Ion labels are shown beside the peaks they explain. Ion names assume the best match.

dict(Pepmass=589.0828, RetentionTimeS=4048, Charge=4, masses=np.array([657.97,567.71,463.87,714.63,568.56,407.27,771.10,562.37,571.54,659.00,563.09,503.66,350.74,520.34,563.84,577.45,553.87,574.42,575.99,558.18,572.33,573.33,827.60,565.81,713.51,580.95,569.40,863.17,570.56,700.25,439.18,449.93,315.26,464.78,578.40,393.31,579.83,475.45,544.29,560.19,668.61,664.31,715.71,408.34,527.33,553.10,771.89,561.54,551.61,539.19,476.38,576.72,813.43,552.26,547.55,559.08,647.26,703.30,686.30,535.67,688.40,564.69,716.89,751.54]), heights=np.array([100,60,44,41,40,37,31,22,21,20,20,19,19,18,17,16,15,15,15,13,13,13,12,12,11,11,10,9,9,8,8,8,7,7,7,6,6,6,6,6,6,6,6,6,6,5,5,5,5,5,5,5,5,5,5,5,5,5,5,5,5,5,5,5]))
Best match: unidentified

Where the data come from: Enzymatic digestion was performed using trypsin. Precursors were fragmented using CID. The fragment scans are low resolution (about ±0.5 m/z).